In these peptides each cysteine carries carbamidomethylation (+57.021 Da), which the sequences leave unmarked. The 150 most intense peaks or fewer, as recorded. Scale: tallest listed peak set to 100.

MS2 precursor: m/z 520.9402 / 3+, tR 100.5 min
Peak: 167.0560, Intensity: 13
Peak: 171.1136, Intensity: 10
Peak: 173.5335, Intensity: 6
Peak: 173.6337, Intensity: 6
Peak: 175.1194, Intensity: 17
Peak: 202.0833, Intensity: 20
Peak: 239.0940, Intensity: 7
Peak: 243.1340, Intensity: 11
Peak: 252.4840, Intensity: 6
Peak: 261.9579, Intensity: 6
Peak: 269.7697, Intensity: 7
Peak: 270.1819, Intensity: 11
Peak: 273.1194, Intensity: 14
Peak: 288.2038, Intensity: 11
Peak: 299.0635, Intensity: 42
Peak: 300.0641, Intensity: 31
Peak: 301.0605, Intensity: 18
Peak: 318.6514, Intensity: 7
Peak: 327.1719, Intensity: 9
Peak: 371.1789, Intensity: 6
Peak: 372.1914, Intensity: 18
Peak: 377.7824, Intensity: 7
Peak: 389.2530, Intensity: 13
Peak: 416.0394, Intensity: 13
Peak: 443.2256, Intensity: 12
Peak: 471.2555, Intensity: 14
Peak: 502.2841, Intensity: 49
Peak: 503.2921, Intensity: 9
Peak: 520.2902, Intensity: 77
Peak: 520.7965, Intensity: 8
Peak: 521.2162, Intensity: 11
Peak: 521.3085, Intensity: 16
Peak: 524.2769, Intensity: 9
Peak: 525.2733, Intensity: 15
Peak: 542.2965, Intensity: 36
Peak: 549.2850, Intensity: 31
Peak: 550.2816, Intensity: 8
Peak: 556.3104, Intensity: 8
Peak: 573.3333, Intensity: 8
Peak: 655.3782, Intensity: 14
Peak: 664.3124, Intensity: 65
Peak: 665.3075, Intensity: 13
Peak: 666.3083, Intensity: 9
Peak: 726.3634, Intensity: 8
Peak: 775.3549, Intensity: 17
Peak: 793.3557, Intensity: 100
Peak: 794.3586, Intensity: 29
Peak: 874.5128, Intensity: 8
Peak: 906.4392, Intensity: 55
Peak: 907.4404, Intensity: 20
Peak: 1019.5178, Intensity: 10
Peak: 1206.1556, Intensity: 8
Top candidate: SNAVVAILEDCTIR - 99%
Mods: only the fixed ones
Calculated monoisotopic mass: 1559.7977 Da
Bond coverage: 12 of 13
Residues whose order the peaks leave open: S1-N2
Labelled peaks: 171.1136 -> internal AV | 175.1194 -> y(1) | 202.0833 -> b(2) | 243.1340 -> internal LE | 270.1819 -> internal AVV | 273.1194 -> b(3) | 288.2038 -> y(2) | 372.1914 -> b(4) | 389.2530 -> y(3) | 471.2555 -> b(5) | 525.2733 -> b(6)-NH3 | 542.2965 -> b(6) | 549.2850 -> y(4) | 655.3782 -> b(7) | 664.3124 -> y(5) | 793.3557 -> y(6) | 794.3586 -> y(6) isotope | 906.4392 -> y(7) | 907.4404 -> y(7) isotope | 1019.5178 -> y(8)

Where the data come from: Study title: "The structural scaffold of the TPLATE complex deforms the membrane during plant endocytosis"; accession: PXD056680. Taxon: Arabidopsis thaliana. Enzyme used for proteolysis: trypsin.